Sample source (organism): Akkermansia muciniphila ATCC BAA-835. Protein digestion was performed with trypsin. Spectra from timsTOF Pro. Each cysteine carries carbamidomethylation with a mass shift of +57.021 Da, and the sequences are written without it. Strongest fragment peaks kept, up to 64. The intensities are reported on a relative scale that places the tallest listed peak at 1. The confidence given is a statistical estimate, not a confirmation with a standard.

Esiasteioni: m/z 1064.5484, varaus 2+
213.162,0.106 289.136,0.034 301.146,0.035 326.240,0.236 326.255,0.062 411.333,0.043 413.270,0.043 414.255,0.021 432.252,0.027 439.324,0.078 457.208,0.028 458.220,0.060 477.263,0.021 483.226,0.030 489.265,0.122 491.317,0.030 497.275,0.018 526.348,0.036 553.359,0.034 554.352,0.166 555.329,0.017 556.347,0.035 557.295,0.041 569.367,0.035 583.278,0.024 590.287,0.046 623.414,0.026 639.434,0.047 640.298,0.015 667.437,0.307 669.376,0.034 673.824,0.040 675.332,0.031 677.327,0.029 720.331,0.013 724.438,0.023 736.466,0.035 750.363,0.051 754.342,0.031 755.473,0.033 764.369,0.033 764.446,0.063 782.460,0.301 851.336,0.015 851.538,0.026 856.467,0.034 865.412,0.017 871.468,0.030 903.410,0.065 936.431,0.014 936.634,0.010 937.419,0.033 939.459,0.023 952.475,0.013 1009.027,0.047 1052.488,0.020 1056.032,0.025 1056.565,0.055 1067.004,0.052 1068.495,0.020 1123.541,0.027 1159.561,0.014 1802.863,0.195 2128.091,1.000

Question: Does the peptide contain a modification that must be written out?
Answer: Nope.

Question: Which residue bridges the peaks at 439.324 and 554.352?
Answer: The peaks are 115.028 apart, matching aspartate (D) with residue mass 115.027.

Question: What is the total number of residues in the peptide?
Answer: It has 21 residues.

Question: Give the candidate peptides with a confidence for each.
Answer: ILVIDLDPQANATSGMGIDGK, 0.99

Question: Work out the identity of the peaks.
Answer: 432.252 y4, 489.265 y5, 677.327 y7, 764.369 y8, 865.412 y9, 936.431 y10, 673.824 y14 2+, 1802.863 y18, 326.240 b3, 439.324 b4, 554.352 b5, 667.437 b6, 782.460 b7, 301.146 y3-H2O, 764.446 b7-H2O, 411.333 a4, 1056.032 parent-NH3 2+, 2128.091 parent, 583.278 internal-PQANAT

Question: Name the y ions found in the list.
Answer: y4, y5, y7, y8, y9, y10, y14 and y18.

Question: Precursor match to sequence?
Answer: -2.8 ppm, based on a calculated m/z of 1064.5514.